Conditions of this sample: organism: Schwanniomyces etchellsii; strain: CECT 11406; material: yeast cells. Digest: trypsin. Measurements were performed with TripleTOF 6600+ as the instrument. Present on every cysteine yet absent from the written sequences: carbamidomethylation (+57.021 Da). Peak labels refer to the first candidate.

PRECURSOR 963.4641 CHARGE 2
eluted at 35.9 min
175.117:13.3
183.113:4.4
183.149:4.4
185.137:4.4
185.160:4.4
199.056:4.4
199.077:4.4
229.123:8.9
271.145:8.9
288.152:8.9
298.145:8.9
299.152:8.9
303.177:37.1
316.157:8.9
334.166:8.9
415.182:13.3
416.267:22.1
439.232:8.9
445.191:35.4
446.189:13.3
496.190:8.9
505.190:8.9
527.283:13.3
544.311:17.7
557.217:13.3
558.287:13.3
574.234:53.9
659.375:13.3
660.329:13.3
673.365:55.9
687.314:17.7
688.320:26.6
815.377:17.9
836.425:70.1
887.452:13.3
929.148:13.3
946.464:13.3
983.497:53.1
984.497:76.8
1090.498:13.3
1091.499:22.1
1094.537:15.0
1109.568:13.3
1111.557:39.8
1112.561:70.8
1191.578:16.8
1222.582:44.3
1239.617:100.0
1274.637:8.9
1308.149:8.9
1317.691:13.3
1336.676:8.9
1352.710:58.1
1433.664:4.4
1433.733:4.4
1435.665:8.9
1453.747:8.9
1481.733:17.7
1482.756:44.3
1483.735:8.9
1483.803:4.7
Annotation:
- 175.117: y1 +R
- 303.177: y2 +Q
- 416.267: y3 +I
- 544.311: y4 +Q
- 673.365: y5 +E
- 836.425: y6 +Y
- 983.497: y7 +F
- 1111.557: y8 +Q
- 1239.617: y9 +Q
- 1352.710: y10 +L
- 1481.733: y11 +E
- 445.191: b4
- 574.234: b5 +E
- 687.314: b6 +L
- 815.377: b7 +Q
- 1090.498: b9 +QF
- 1094.537: y8-17
- 1222.582: y9-17
- 298.145: b3-18
- 288.152: a3
Top candidate: DSLEELQQFYEQIQR [0.99]
Modifications: none | Calculated mass: 1924.9167 Da | Mass error: -1.6 ppm | Share of listed intensity explained: 55% | Cleavages seen: 11 of 14 | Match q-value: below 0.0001 | Order not shown by the fragments: D1-E4